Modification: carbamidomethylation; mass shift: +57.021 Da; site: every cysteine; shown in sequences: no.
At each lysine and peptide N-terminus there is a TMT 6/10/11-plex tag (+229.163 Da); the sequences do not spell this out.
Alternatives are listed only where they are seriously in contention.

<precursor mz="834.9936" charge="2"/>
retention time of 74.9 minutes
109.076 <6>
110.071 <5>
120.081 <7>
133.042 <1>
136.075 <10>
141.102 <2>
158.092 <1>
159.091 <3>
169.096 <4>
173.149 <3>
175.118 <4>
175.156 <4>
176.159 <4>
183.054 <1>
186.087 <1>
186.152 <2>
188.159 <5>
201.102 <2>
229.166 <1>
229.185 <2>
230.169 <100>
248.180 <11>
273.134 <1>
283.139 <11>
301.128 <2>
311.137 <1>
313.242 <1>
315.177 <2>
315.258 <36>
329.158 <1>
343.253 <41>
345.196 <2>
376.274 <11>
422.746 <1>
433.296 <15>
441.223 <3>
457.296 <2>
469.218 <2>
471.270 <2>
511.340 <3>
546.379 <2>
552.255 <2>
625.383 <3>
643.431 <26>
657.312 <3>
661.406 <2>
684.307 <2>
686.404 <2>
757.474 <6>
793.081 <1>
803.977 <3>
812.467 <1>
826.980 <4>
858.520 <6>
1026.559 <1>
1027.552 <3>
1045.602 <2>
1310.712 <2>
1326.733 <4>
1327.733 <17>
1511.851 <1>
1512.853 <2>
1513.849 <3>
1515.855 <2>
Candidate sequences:
1) IPANWTNPLGK (confident)
Monoisotopic mass: 1667.9765 Da
Precursor error: -2.3 ppm
Explained intensity: 65%
Observed mass: 1667.973 Da
Labelled peaks:
| m/z | ion |
|---|---|
| 159.091 | imm(W) |
| 230.169 | cleaved tag |
| 283.139 | int(PAN) |
| 315.258 | a1 |
| 343.253 | b1 |
| 376.274 | y1 |
| 433.296 | y2 |
| 469.218 | int(PANW) |
| 511.340 | b3 |
| 546.379 | y3 |
| 625.383 | b4 |
| 643.431 | y4 |
| 684.307 | int(PANWTN) |
| 757.474 | y5 |
| 858.520 | y6 |
| 1026.559 | b7 |
| 1326.733 | y10 |

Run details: Derived from Mus musculus. Affinity purification of biotin-tagged PI3K p110δ from primary mouse CD4+ T cells, compared with control purifications from BirA-only mice, identifies the p110δ interactome. Purifications from unstimulated and TCR-stimulated cells were compared, and the interactome of naïve CD4+ T cells was compared with that of IL-2-expanded T cell blasts. Three independent experiments were TMT10plex-labelled and pooled. Conditions of this sample: material: CD4+ T cell blasts; extract: streptavidin affinity purification; mixed: p110δ-AviTag vs control pull-down, unstimulated vs TCR-stimulated. The protease here was trypsin. Instrument: Q Exactive Plus; fragmentation: HCD.